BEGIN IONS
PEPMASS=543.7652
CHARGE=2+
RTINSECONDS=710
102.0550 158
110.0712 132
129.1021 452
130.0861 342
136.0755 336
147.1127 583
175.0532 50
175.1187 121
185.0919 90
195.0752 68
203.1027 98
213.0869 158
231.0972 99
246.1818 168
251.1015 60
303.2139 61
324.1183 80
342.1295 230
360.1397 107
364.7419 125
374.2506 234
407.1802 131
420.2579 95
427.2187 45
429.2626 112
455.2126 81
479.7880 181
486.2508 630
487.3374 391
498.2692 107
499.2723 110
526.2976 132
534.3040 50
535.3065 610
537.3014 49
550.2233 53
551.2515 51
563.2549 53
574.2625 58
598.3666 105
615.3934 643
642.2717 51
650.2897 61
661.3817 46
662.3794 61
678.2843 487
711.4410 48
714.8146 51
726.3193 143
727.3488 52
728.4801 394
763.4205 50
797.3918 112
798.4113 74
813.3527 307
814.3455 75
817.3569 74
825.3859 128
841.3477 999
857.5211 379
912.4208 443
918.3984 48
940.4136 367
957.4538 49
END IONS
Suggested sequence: DYRDGAYVK 0.99
Formula: C48H71N13O16
Explained intensity: 45%
Organism: Akkermansia muciniphila
Marked peaks:
y1-18	129.1021
y1-17	130.0861
Y immonium	136.0755
y1	147.1127
y2	246.1818
a2	251.1015
y8^2+	486.2508
y5	537.3014
b4	550.2233
a6	650.2897
b6	678.2843
a7	813.3527
b7	841.3477
a8	912.4208
b8	940.4136
Apparently also in the isolation window: ETELQIARK/2 at m/z 544.31, with b2 231.0972, y2 303.2139, b3 360.1397, y3 374.2506, y4 487.3374, y5 615.3934, y6 728.4801, y7 857.5211

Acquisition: Source species: Akkermansia muciniphila ATCC BAA-835. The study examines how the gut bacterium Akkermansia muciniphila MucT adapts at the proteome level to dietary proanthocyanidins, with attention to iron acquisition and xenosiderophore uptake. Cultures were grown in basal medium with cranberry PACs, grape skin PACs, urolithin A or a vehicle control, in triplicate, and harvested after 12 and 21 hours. Recorded for this sample: strain: MucT (ATCC BAA-835); material: cells; medium: basal medium; treatment: vehicle control; time: 21 h. Protein digestion was performed with trypsin. Data were collected with HCD fragmentation on Orbitrap Exploris 480.